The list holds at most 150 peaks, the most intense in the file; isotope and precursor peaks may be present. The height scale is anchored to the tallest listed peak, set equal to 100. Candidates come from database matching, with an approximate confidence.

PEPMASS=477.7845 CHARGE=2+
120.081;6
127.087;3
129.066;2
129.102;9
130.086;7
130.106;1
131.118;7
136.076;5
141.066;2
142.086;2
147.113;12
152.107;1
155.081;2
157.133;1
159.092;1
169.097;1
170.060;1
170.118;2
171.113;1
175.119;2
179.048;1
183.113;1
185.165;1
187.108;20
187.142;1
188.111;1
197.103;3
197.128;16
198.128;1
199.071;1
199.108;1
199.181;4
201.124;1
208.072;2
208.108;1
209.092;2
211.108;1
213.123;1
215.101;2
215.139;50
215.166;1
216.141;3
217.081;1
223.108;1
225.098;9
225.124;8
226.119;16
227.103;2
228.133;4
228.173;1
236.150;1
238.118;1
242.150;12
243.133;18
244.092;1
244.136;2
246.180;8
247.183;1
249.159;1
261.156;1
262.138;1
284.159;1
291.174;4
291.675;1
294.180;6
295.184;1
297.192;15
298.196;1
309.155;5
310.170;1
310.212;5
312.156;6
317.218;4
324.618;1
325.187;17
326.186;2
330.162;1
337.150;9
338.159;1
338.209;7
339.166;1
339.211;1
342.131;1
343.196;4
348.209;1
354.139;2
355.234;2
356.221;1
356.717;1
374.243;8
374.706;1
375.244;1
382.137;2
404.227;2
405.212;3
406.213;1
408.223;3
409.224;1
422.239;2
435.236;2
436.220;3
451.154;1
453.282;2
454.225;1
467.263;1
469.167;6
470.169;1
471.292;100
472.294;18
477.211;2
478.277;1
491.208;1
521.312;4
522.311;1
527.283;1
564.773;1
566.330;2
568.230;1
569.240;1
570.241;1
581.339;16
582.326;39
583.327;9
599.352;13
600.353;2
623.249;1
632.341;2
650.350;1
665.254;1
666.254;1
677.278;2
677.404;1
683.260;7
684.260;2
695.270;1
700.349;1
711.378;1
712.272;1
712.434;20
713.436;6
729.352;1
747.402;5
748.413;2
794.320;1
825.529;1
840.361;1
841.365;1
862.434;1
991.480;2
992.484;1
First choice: ELIQPGAVK (prob. 0.99)
Modifications: none
Formula: C43H75N11O13
Calculated monoisotopic mass: 953.5546 Da
Precursor mass error: -0.1 ppm
Intensity explained: 59%
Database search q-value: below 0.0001
Protein: Complement C3 (C3, P01024)
Protein's organism: Homo sapiens
Order not shown by the fragments: none
Peaks accounted for: 127.087 (PG-CO internal); 129.066 (GA internal); 129.102 (y1-H2O); 130.086 (y1-NH3); 130.106 (y1-H2O isotope); 147.113 (y1); 155.081 (PG internal); 171.113 (AV internal); 215.139 (a2); 216.141 (a2 isotope); 225.124 (b2-H2O); 226.119 (QP internal); 228.133 (GAV internal); 236.150 (y5^2); 242.150 (IQ internal); 243.133 (b2); 244.136 (b2 isotope); 246.180 (y2); 247.183 (y2 isotope); 317.218 (y3); 325.187 (PGAV internal); 338.209 (b3-H2O); 339.211 (b3-H2O isotope); 348.209 (y7-NH3^2); 355.234 (LIQ internal); 356.221 (b3); 356.717 (y7^2); 374.243 (y4); 375.244 (y4 isotope); 471.292 (y5); 472.294 (y5 isotope); 582.326 (y6-NH3); 583.327 (y6-NH3 isotope); 599.352 (y6); 600.353 (y6 isotope); 712.434 (y7); 713.436 (y7 isotope); 825.529 (y8)

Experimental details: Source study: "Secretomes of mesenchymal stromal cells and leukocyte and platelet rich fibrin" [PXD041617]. Species of origin: Homo sapiens. Conditions of this sample: material: L-PRF conditioned medium; extract: conditioned medium, 3 kDa ultrafiltration. Protein digestion was performed with trypsin. Fragmentation: HCD; instrument: LTQ Orbitrap Elite.